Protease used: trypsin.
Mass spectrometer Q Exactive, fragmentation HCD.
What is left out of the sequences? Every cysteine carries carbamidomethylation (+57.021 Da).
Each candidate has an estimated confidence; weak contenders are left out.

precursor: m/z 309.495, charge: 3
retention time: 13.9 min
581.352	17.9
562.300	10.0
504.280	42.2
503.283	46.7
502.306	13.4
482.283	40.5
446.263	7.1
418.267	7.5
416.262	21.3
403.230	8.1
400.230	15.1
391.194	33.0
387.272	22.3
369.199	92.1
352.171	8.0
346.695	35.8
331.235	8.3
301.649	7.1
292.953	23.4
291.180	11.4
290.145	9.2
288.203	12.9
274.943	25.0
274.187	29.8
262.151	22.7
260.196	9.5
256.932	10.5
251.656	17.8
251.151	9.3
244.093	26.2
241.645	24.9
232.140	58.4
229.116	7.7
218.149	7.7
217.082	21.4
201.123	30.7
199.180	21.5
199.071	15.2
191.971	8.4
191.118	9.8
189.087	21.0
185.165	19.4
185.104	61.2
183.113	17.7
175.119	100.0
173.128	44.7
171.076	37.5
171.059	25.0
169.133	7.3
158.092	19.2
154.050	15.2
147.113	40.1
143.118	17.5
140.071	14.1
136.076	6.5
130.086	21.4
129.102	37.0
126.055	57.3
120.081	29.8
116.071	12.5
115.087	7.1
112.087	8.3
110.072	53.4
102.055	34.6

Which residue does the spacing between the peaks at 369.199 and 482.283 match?
Gap of 113.084 observed, consistent with residue mass 113.084 for leucine or isoleucine (L/I).

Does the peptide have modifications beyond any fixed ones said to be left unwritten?
No modifications to list.

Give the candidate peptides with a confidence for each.
  ESEVIHGR, probability 0.99

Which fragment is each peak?
y1 (175.12); y3 (369.20); y3++ (185.10); y2 (232.14); imm(H) (110.07); y4 (482.28); y6-H2O++ (346.70); a1 (102.06); y4++ (241.65); b2 (217.08); a2 (189.09); y1-NH3 (158.09); y5 (581.35); b2-H2O (199.07); y5++ (291.18); imm(R-NH3) (112.09); y3-NH3 (352.17)

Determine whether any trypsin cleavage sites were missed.
None were missed.

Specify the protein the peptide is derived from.
Chlorophyll a-b binding protein, chloroplastic (D9Q98_000472, A0A9D4TZ41), residues 67 to 74; number of other genes with the same peptide: 1.

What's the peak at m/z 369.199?
m/z 369.199 represents y3, namely the last 3 residues (HGR), charge 1+.

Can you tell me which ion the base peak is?
mz=175.119; ion=y1; description=the last residue (R), charge 1+